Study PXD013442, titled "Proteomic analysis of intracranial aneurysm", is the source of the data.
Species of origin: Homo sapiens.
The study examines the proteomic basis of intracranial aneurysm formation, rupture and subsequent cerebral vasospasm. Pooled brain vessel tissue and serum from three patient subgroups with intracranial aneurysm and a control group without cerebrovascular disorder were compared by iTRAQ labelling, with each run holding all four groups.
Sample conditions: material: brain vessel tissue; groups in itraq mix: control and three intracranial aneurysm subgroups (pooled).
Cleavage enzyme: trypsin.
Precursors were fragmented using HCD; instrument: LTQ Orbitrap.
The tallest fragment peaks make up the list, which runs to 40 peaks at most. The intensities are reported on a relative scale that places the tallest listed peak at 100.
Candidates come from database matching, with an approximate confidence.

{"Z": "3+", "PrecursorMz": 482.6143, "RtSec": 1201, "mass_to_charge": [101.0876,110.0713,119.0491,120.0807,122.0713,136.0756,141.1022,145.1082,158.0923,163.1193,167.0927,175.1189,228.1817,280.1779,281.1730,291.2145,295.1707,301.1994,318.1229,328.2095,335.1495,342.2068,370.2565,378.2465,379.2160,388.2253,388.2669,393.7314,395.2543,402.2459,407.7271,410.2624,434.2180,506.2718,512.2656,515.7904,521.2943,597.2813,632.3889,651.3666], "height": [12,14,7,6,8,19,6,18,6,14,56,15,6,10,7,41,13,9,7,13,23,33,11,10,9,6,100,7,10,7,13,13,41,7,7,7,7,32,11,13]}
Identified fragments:
* 291.2145 = y(1) +K(+144.10)
* 388.2669 = y(2) +P
* 632.3889 = y(4) +PF
* 342.2068 = b(3) 2+ +(+144.10)-HK(+144.10)E
* 407.7271 = b(4) 2+ +M
* 370.2565 = y(2)-H2O
* 110.0713 = imm. H
* 120.0807 = imm. F
* 145.1082 = tag ion
Assignment: (+144.10)-HK(+144.10)EMPFPK(+144.10)
Confidence in the match: 0.99
Mods: an iTRAQ 4-plex tag on the N-terminus, an iTRAQ 4-plex tag on K2 and an iTRAQ 4-plex tag on K8 | Chemical formula: C59[13C]9H108N15[15N]3O14S | Calculated monoisotopic mass: 1444.8226 Da | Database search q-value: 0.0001 | Source protein: Beta-casein (CSN2, P02666) | Species: Bos taurus | Precursor neutral mass: 1444.821 Da